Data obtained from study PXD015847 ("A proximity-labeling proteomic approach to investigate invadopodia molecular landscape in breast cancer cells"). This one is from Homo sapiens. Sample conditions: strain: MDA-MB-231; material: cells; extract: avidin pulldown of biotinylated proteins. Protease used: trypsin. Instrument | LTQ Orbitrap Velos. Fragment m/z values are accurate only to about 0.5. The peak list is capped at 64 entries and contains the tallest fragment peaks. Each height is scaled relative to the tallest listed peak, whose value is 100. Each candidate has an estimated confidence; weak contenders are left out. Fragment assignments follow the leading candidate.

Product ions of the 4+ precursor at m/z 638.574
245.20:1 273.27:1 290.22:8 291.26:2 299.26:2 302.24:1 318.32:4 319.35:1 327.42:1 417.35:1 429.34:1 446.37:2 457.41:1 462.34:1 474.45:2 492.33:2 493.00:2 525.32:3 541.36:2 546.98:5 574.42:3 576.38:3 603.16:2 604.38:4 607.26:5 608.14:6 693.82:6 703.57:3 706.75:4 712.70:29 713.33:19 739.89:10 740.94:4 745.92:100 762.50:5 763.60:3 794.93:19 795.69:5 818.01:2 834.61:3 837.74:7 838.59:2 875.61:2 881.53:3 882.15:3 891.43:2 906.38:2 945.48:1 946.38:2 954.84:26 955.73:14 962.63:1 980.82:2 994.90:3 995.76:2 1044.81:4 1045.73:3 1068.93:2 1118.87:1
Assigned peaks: 492.33 [y7++]; 954.84 [y15++]; 712.70 [y18+++ +GGI]; 318.32 [b2+ +[Carbamidomethyl]-IF]; 290.22 [a2+]; 713.33 [a7+]
Proposed sequence: [Carbamidomethyl]-IFVGGIPHNC[Carbamidomethyl]GETELREYFKK 65%; none of these 35%